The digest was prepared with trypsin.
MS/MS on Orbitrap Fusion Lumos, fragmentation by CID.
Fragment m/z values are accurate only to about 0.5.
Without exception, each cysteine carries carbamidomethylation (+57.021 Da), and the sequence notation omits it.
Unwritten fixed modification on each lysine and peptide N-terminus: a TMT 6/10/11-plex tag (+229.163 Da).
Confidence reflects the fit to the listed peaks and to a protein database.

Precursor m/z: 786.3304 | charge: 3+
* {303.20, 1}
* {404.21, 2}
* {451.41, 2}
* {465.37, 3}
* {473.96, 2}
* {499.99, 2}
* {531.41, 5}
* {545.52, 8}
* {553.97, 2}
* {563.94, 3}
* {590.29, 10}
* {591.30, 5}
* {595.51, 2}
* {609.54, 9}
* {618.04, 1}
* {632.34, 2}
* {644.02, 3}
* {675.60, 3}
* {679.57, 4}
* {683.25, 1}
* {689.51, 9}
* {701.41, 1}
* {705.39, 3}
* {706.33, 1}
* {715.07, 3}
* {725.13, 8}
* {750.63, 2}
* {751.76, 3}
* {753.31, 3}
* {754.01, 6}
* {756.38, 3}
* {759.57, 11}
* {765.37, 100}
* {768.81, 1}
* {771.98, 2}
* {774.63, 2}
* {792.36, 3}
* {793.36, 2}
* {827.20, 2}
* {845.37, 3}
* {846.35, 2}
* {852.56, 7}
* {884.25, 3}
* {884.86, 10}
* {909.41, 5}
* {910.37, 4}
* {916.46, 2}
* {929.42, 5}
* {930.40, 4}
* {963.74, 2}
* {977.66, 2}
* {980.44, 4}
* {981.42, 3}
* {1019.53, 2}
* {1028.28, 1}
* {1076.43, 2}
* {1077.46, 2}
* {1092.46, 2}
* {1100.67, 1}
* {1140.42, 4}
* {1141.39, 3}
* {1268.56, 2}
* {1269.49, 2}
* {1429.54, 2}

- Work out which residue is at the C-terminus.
  That is arginine (R).

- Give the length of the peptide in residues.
  It has 18 residues.

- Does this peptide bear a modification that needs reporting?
  Modified: yes (oxidation on M12).

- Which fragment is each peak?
  303.20 (y3), 465.37 (b6++), 531.41 (b3), 590.29 (y5), 591.30 (y5 iso1), 609.54 (b8++ or y15+++), 632.34 (b4), 689.51 (b9++), 705.39 (y6), 706.33 (y6 iso1), 715.07 (y12++), 753.31 (b11++), 792.36 (b5), 793.36 (b5 iso1), 884.25 (b13++), 909.41 (y8), 910.37 (y8 iso1), 929.42 (b6), 930.40 (b6 iso1), 980.44 (y9), 981.42 (y9 iso1), 1140.42 (y10), 1141.39 (y10 iso1), 1268.56 (y11)

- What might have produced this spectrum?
  1. AETTCHCQCAGM(ox)DWTGAR (confidence 99%)

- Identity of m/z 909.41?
  m/z 909.41 is labelled y8, which refers to the last 8 residues (GMDWTGAR), charge 1+.